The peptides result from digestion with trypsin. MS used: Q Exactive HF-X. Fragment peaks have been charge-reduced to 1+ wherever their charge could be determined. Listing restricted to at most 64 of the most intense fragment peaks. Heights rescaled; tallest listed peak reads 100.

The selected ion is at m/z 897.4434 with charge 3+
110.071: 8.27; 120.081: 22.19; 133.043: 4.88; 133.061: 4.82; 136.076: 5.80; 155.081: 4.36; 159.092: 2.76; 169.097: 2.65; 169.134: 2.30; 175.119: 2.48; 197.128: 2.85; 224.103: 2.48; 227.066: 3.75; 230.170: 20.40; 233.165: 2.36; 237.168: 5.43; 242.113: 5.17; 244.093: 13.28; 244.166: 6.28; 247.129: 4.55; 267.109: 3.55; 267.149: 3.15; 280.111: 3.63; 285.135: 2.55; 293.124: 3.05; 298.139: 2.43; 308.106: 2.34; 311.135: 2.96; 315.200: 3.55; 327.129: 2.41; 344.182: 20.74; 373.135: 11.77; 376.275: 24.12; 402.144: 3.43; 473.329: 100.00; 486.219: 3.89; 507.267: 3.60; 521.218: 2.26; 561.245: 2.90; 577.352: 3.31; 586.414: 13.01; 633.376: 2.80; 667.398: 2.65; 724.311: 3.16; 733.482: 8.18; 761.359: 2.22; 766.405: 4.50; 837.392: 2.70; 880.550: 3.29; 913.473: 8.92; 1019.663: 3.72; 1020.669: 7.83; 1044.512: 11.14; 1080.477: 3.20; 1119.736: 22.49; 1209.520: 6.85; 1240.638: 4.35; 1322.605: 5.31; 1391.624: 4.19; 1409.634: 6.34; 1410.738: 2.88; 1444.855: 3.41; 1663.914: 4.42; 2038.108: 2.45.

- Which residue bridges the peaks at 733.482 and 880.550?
  Delta = 147.068; match: phenylalanine (F) (residue mass 147.068).

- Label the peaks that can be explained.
  376.275	y1 +K(tmt)
473.329	y2 +P
237.168	y2²⁺
586.414	y3 +L
733.482	y4 +F
880.550	y5 +F
244.093	b2 +DQ
373.135	b3 +E
486.219	b4 +L
1080.477	b8
1209.520	b9 +E
1322.605	b10 +L
1409.634	b11 +S
227.066	b2-NH3
1391.624	b11-H2O
155.081	internal PG
224.103	internal SPG-H2O
242.113	internal SPG
267.109	internal HE
280.111	internal C(cam)F-CO
285.135	internal FH
308.106	internal C(cam)F
402.144	internal PGSC(cam)
561.245	internal FFHE
110.071	immonium H
120.081	immonium F
133.043	immonium C(cam)
136.076	immonium Y
230.170	whole tag

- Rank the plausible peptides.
  DQELYFFHELSPGSC(cam)FFLPK(tmt)
Match probability: 99%

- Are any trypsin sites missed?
  Count: 0.

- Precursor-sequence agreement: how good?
  Theory gives m/z 897.4436; the error is then -0.2 ppm.